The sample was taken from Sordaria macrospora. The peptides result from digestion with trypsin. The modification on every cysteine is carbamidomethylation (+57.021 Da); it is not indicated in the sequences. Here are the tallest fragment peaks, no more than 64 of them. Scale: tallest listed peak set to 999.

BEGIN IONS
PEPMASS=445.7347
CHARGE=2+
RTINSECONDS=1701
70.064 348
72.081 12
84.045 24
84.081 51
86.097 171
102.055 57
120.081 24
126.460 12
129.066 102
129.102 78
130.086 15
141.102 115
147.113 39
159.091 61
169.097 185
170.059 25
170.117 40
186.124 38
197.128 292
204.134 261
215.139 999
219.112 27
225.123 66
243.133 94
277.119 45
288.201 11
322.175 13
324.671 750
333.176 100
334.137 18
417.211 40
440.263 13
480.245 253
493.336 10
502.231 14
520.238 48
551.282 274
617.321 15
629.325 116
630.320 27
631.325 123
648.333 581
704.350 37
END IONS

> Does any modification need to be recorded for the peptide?
Nope.

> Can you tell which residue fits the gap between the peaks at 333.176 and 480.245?
Observed difference: 147.069. Matching residue: phenylalanine (F). Residue mass: 147.068.

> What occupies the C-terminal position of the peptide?
It is lysine (K).

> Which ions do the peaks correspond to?
  147.113 y1
  204.134 y2
  333.176 y3
  480.245 y4
  551.282 y5
  648.333 y6
  324.671 y6++
  243.133 b2
  129.102 y1-H2O
  130.086 y1-NH3
  186.124 y2-H2O
  630.320 y6-H2O
  225.123 b2-H2O
  322.175 b3-H2O
  102.055 a1
  215.139 a2
  141.102 internal-PA-CO
  169.097 internal-PA
  219.112 internal-AF
  277.119 internal-FE
  334.137 internal-FEG
  502.231 internal-PAFEG
  70.064 immonium P
  84.045 immonium E-H2O
  84.081 immonium K-NH3
  86.097 immonium L/I
  120.081 immonium F

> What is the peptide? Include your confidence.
{"EIPAFEGK": "99%"}

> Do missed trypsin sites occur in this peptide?
No missed cleavages.